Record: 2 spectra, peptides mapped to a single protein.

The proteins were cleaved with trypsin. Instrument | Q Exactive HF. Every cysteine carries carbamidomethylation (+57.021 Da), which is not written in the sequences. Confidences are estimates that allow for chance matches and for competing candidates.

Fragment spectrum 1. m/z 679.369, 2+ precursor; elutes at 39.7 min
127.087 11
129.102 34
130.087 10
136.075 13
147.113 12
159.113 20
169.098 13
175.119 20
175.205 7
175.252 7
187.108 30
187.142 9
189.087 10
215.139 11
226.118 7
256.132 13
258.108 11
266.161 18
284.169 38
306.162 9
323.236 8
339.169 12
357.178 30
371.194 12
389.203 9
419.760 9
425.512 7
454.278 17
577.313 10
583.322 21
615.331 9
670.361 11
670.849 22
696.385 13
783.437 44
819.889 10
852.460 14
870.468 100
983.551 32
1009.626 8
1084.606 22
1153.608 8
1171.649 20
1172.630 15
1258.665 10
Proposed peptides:
1) VSSTLSSLEGIHK (confidence 99%)
Assigned peaks: 870.47 y(8), 783.44 y(7), 284.17 y(2), 129.10 y(1)-H2O, 983.55 y(9), 357.18 b(4)-H2O, 187.11 b(2), 670.85 parent-NH3++, 1084.61 y(10), 583.32 y(5), 159.11 a(2), 266.16 y(2)-H2O, 454.28 y(4), 852.46 y(8)-H2O, 256.13 b(3)-H2O, 169.10 b(2)-H2O, 147.11 y(1), 670.36 parent-H2O++, 215.14 TL internal, 189.09 ST internal, 1258.67 y(12), 577.31 y(11)-H2O++, 130.09 y(1)-NH3, 389.20 SSTL internal, 187.14 TL-CO internal, 1153.61 y(11)-H2O

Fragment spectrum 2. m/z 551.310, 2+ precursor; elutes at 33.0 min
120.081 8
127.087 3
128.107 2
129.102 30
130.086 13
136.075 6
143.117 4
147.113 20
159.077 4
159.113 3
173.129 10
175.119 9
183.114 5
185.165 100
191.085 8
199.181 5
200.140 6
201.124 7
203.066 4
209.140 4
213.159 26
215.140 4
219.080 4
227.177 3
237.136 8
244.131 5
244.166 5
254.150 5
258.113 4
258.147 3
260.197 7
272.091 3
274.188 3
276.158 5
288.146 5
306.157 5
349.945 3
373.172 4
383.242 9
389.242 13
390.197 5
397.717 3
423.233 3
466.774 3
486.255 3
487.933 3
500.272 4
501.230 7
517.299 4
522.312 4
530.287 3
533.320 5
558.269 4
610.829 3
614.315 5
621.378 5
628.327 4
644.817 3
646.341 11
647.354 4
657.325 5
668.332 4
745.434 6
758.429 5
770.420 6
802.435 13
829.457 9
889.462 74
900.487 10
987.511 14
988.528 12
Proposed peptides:
1) LVSGVEQIEK (confidence 99%)
Assigned peaks: 185.17 a(2), 889.46 y(8), 129.10 y(1)-H2O, 213.16 b(2), 147.11 y(1), 130.09 y(1)-NH3, 389.24 y(3), 802.44 y(7), 988.53 y(9), 646.34 y(5), 244.13 VSG internal, 276.16 y(2), 517.30 y(4), 628.33 y(5)-H2O, 373.17 SGVE internal, 500.27 y(4)-NH3, 258.15 y(2)-H2O, 486.26 y(9)-NH3++

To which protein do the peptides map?
arginine kinase (AK, A0A4Y5WQE3).

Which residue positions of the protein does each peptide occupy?
VSSTLSSLEGIHK (9-21), LVSGVEQIEK (103-112).

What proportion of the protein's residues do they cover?
Sequence coverage: 23/137 residues, 17%.